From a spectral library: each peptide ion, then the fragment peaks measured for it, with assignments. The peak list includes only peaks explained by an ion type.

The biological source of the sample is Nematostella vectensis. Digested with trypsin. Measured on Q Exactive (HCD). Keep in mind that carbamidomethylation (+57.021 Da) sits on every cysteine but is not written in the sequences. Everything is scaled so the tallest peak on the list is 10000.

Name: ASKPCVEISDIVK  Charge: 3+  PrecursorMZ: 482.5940
102.055 (rel. 3378) = immonium E / 129.102 (rel. 10000) = y1-H2O / 130.086 (rel. 2567) = y1-NH3 / 131.081 (rel. 1763) = a2 / 147.113 (rel. 5552) = y1 / 159.076 (rel. 1081) = b2 / 246.181 (rel. 2727) = y2 / 272.631 (rel. 1143) = b5²⁺ /
316.150 (rel. 2428) = int(ISD) / 359.265 (rel. 1025) = y3 / 486.201 (rel. 1006) = int(PCVE) / 544.253 (rel. 2412) = b5 / 561.325 (rel. 3573) = y5 / 580.301 (rel. 4560) = y10²⁺ / 644.353 (rel. 1416) = y11²⁺ / 674.413 (rel. 3245) = y6 /
772.368 (rel. 968) = b7 / 785.445 (rel. 924) = y7-H2O / 1159.602 (rel. 1016) = y10
Probability: 0.99

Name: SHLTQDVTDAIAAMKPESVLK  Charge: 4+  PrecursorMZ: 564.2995
225.098 (rel. 5220) = b2 / 260.197 (rel. 2783) = y2 / 288.119 (rel. 3811) = int(TDA) / 338.182 (rel. 3730) = b3 / 341.664 (rel. 1075) = b6²⁺ / 421.218 (rel. 1121) = b4-H2O / 439.230 (rel. 1854) = b4 / 458.225 (rel. 972) = int(LTQD) /
501.785 (rel. 1045) = y9²⁺ / 537.306 (rel. 3870) = y10²⁺ / 567.285 (rel. 1543) = b5 / 629.366 (rel. 1554) = y12²⁺ / 672.393 (rel. 5415) = y6 / 682.314 (rel. 10000) = b6 / 686.879 (rel. 2639) = y13²⁺ / 737.403 (rel. 4307) = y14²⁺ /
781.383 (rel. 2073) = b7 / 800.490 (rel. 1581) = y7 / 931.525 (rel. 1743) = y8 / 1002.561 (rel. 1888) = y9 / 1073.602 (rel. 2896) = y10
Probability: 0.99

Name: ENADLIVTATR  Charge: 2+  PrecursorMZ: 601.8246
84.045 (rel. 2158) = immonium E-H2O / 86.097 (rel. 10000) = immonium L/I / 87.056 (rel. 1107) = immonium N / 102.055 (rel. 2008) = a1 / 158.093 (rel. 678) = y1-NH3 / 175.119 (rel. 2996) = y1 / 226.082 (rel. 2859) = b2-H2O / 244.093 (rel. 1783) = b2 /
297.119 (rel. 1979) = b3-H2O / 412.146 (rel. 3948) = b4-H2O / 448.251 (rel. 2861) = y4 / 525.228 (rel. 1095) = b5-H2O / 547.320 (rel. 7787) = y5 / 660.405 (rel. 5369) = y6 / 773.489 (rel. 2266) = y7 / 888.515 (rel. 2032) = y8 /
959.550 (rel. 1558) = y9
Probability: 0.99

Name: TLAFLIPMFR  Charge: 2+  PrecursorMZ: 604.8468
86.097 (rel. 4175) = immonium L/I / 120.081 (rel. 2343) = immonium F / 175.119 (rel. 1261) = y1 / 185.129 (rel. 160) = int(LA) / 187.144 (rel. 10000) = a2 / 191.118 (rel. 699) = int(AF-CO) / 197.128 (rel. 230) = b2-H2O / 215.139 (rel. 5732) = b2 /
219.113 (rel. 1087) = int(AF) / 268.165 (rel. 233) = b3-H2O / 286.176 (rel. 2522) = b3 / 332.195 (rel. 1256) = int(LAF) / 405.249 (rel. 224) = a4 / 415.233 (rel. 641) = b4-H2O / 433.243 (rel. 442) = b4 / 533.254 (rel. 640) = y4-NH3 /
546.327 (rel. 166) = b5 / 550.281 (rel. 4666) = y4 / 663.364 (rel. 2467) = y5 / 776.448 (rel. 2408) = y6 / 923.514 (rel. 2286) = y7 / 994.553 (rel. 3650) = y8
Probability: 0.99